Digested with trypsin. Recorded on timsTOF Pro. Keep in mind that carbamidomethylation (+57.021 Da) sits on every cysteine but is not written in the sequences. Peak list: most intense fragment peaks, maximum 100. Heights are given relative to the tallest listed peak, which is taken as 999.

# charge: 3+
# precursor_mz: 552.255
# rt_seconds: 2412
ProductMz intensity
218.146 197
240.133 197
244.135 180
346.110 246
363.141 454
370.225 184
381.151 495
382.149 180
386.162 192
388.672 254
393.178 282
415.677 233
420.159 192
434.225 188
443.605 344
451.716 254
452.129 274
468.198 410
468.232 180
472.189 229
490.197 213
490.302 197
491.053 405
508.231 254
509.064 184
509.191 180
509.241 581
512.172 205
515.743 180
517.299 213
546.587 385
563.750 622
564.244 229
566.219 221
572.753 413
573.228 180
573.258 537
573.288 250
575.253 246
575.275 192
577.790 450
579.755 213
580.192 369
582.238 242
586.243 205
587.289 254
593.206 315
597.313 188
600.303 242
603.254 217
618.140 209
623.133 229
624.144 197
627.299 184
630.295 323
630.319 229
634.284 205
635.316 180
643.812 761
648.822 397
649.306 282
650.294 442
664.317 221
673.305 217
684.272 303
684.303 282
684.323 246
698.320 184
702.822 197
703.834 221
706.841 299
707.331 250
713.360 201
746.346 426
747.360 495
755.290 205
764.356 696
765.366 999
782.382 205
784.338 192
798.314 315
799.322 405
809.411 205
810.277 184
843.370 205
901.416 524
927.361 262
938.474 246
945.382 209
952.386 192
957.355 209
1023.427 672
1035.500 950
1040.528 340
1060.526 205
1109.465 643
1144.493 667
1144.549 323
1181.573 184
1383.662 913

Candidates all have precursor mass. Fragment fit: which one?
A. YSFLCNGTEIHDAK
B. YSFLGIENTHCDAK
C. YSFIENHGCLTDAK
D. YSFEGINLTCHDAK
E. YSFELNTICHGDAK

C, that is, YSFIENHGCLTDAK. b and y ions that find a matching peak: 4 for A, 4 for B, 9 for C, 2 for D and 4 for E.

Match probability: 99%
Marked peaks: y(2) at 218.146, y(4) at 434.225, y(9)(2+) at 508.231, precursor-17(3+) at 546.587, y(10)-18(2+) at 563.750, y(10)-17(2+) at 564.244, y(10)(2+) at 572.753, y(10)(2+) iso1 at 573.258, y(12)(2+) at 702.822, y(6) at 707.331, y(13)(2+) at 746.346, y(7) at 764.356, y(8) at 901.416, y(10) at 1144.493